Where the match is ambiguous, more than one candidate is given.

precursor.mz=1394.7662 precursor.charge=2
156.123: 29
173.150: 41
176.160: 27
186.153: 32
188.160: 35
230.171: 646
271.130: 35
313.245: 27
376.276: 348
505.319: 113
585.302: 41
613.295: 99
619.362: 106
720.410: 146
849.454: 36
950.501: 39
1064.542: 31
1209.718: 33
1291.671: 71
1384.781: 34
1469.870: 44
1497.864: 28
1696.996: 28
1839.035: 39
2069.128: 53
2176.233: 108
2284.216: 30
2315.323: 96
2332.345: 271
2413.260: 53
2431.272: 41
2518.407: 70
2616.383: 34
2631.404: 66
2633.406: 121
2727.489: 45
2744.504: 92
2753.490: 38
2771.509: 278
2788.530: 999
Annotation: {"precursor": 2788.53, "intact tag": 230.17, "y1": 376.28, "y17": 2332.35, "y4": 720.41, "y2": 505.32, "y16": 2176.23, "y3": 619.36, "b5": 613.30, "y17-17": 2315.32, "y10": 1291.67, "y19": 2518.41, "b20": 2413.26, "b17": 2069.13, "a11": 1469.87, "a5": 585.30, "y6": 950.50, "b15": 1839.04, "y5": 849.45, "b2": 271.13, "b10": 1384.78, "y7": 1064.54, "b19": 2284.22, "b11": 1497.86}
Suggested sequence: [+42.0106]-VEADRPGK[+229.1629]LFIGGLNTETNEK[+229.1629]
Confidence: confident, 99%
Error: +0.2 ppm; Intensity explained: 79%; Backbone bonds with an ion: 12 of 20; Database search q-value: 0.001; Residues the ladder does not order: V1-E2, A3-D4, P6-F10, G12-L14

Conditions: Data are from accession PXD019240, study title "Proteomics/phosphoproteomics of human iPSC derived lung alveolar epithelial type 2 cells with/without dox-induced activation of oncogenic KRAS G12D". Sample: Homo sapiens. Experimental condition: strain: iPSC line with NKX2-1 GFP and SFTPC tdTomato reporters; material: iPSC-derived alveolar epithelial type 2 cells; genotype: doxycycline-inducible KRAS G12D in AAVS1; extract: whole proteome; tmt mix: doxycycline vs vehicle. Protease used: trypsin. The mass spectrometer was Q Exactive HF-X. Where isotope peaks gave a fragment's charge, it was converted to its singly charged m/z.